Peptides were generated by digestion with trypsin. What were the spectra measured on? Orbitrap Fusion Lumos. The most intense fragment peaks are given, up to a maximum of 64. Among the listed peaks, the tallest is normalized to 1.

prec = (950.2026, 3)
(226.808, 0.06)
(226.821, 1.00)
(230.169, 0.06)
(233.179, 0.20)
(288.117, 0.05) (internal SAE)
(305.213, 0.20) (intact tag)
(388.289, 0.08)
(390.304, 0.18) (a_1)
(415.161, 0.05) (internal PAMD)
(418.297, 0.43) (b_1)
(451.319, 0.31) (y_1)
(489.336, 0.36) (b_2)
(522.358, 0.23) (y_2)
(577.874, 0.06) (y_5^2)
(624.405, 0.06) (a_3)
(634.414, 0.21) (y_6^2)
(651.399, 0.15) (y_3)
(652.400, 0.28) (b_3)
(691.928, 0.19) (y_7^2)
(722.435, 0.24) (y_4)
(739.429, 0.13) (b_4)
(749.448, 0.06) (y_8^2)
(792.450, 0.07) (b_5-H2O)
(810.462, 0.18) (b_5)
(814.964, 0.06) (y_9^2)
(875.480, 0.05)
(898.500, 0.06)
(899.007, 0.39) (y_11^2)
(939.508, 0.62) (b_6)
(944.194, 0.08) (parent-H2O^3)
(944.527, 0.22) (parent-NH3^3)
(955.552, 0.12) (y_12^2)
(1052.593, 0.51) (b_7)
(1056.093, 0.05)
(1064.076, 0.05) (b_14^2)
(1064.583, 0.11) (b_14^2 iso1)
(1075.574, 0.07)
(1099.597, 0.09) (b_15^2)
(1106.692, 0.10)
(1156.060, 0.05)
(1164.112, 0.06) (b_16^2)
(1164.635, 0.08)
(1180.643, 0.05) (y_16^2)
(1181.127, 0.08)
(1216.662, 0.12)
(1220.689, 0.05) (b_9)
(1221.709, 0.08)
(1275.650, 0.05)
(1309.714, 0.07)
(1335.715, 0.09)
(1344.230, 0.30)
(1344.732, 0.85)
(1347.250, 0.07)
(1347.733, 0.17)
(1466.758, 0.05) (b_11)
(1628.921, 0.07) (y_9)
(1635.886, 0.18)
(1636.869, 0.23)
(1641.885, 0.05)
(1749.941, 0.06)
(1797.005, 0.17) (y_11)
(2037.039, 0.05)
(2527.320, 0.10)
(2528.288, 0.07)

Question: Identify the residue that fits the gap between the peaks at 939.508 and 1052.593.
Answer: Subtraction gives 113.085, which matches the residue mass of leucine or isoleucine (L/I) (113.084).

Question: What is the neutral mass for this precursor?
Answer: That works out to 2847.586 Da: (m/z − 1.00728) × 3.

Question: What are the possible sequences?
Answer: [+304.2071]-LAYSAELPAMDDLK[+304.2071]AEAK[+304.2071] - secure